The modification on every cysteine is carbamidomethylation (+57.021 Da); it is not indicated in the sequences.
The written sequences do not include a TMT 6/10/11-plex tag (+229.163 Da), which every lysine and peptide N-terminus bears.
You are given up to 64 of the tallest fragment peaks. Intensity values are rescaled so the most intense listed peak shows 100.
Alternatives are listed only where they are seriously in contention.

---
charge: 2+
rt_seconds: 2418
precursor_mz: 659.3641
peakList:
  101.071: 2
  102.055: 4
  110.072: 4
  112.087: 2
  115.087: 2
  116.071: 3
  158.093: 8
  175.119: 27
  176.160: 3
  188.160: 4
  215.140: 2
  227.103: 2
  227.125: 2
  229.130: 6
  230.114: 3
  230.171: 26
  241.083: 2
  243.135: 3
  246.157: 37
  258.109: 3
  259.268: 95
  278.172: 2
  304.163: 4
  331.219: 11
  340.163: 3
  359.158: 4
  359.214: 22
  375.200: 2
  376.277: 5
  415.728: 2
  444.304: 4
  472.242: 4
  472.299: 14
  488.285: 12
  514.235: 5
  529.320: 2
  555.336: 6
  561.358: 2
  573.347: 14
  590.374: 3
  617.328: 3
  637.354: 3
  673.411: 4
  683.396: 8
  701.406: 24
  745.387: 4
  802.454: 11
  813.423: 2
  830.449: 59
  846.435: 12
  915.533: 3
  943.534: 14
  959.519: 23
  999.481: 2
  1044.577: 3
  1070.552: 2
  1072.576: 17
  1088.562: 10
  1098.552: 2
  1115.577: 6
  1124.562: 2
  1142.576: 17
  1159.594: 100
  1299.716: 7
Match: ELTQEIEAR (0.99)
Chemical formula: C53[13C]4H97N14[15N]O20 | Calculated mass: 1316.7139 Da | Mass error: -0.2 ppm | Matched intensity: 58% | Bond coverage: 8 of 8 | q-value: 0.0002 | Protein: Uncharacterized protein YfhS (yfhS, O31585) | Protein positions: 47-55 | Species: Bacillus subtilis | Measured neutral mass: 1316.714 Da | Residues the ladder does not order: none
Fragment assignments: y1 175.12; y2 246.16; y3 375.20; y4 488.29; y5 617.33; y6 745.39; y7 846.44; y8 959.52; b1 359.21; b2 472.30; b3 573.35; b4 701.41; b5 830.45; b6 943.53; b7 1072.58; y1-NH3 158.09; y2-NH3 229.13; b3-H2O 555.34; b4-H2O 683.40; b5-NH3 813.42; a1 331.22; a2 444.30; a4 673.41; a5 802.45; a6 915.53; a7 1044.58; internal LT 215.14; internal TQ 230.11; internal EI 243.14; internal QE 258.11; internal TQE 359.16; internal LTQE 472.24; Q immonium 101.07; E immonium 102.06; R-NH3 immonium 112.09; tag ion 230.17

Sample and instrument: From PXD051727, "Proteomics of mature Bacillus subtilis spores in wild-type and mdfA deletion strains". The sample under study is from Bacillus subtilis PY79. Enzyme: trypsin. Analysis was carried out on Orbitrap Fusion.